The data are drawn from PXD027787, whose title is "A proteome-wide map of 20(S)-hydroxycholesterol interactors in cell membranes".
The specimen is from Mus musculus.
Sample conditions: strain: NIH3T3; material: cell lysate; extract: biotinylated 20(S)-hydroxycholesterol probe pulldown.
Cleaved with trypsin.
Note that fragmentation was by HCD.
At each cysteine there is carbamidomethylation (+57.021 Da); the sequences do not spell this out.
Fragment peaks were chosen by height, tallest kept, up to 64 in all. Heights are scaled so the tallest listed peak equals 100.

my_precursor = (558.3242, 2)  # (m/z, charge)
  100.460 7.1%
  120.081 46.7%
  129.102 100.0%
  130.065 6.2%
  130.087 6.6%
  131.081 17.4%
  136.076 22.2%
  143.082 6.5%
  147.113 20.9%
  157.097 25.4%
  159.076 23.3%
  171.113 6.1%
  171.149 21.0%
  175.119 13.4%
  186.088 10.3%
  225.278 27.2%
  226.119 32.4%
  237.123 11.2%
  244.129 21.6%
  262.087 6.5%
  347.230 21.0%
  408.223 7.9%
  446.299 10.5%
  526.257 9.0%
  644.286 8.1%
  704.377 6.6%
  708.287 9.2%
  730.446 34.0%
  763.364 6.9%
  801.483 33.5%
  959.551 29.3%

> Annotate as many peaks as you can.
129.102 → a2
130.087 → y1-NH3
131.081 → internal-SA-CO
143.082 → internal-AA
147.113 → y1
157.097 → b2
159.076 → internal-SA
186.088 → internal-GQ
226.119 → b3-H2O
244.129 → b3
347.230 → y3
446.299 → y4
730.446 → y7
801.483 → y8
959.551 → y10

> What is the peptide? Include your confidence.
GVSAAGQVVSLK
Posterior probability: 99%

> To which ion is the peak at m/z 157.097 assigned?
m/z 157.097, ion b2, the first 2 residues (GV), charge 1+.

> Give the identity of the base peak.
m/z 129.102 = a2; the first 2 residues (GV), charge 1+, minus CO.